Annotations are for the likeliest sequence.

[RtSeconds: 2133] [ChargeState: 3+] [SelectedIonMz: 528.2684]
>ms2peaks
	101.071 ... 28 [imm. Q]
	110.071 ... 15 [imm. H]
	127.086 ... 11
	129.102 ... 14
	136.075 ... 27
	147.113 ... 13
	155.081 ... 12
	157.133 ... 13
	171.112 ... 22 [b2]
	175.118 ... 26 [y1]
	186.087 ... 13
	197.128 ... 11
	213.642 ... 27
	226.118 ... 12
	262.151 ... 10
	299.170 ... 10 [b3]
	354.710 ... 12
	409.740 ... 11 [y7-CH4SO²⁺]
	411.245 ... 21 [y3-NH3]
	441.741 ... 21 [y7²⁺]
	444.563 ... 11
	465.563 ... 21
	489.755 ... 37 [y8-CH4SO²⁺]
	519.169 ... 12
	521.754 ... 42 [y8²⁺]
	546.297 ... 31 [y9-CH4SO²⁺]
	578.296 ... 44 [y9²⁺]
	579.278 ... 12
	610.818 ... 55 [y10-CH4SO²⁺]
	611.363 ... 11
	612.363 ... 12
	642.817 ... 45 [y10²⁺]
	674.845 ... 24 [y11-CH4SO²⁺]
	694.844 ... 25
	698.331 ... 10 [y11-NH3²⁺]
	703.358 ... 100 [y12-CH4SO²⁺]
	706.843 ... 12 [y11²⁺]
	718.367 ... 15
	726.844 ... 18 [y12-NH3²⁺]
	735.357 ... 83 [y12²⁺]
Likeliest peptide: LGQELC[+57.0215]GM[+15.9949]LHRPR (0.99)
Mods: carbamidomethylation on C6 and oxidation on M8; Theoretical neutral mass: 1581.7868 Da; Mass error: -2.2 ppm; Share of listed intensity explained: 69%; Cleavages seen: 7 of 12; Species: Mus musculus; Residues the ladder does not order: G7-P12

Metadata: Organism(s): Mus musculus. Conditions of this sample: material: brain lysate; extract: RNA pulldown eluate (biotin elution). Proteins were digested with trypsin. Acquisition instrument: Q Exactive HF.